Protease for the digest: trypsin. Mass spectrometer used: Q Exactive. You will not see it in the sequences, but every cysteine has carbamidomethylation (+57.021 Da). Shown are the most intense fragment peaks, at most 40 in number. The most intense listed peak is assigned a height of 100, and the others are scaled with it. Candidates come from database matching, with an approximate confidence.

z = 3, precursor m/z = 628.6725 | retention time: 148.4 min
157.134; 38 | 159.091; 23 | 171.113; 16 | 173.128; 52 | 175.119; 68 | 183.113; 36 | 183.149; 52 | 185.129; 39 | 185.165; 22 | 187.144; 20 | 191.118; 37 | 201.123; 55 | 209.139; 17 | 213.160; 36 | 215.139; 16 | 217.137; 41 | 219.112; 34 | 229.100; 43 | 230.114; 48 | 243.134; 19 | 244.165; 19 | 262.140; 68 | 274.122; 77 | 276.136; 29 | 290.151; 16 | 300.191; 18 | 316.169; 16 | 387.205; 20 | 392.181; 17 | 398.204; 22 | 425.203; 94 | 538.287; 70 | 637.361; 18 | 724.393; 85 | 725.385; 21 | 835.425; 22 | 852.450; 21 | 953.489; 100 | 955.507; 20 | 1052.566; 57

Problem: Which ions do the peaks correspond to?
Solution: y2 262.140, y3 425.203, y4 538.287, y5 637.361, y6 724.393, y7 852.450, y8 953.489, y9 1052.566, b3 274.122, b4 387.205, y7-NH3 835.425, internal LA-CO 157.134, internal VT-CO 173.128, internal VT-H2O 183.113, internal LA 185.129, internal VL-CO 185.165, internal AF-CO 191.118, internal VT 201.123, internal VL 213.160, internal AF 219.112, internal TQ 230.114, internal FAG 276.136, internal AFA 290.151, internal VVT 300.191, internal AML 316.169, internal LYD 392.181

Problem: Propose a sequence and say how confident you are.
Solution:
1) AAMLAFAGVVTQSVLYDK	99%

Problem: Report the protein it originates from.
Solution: Fucoxanthin chlorophyll a/c light-harvesting protein, lhcr type (Lhcr14, B8C0K4, Thalassiosira pseudonana), residues 181 to 198.

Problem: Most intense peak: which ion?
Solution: At m/z 953.489 the ion is y8, which denotes the last 8 residues (TQSVLYDK), charge 1+.

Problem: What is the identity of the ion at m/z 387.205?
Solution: The annotation at m/z 387.205 is b4, which stands for the first 4 residues (AAML), charge 1+.

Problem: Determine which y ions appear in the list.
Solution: y2, y3, y4, y5, y6, y7, y8 and y9.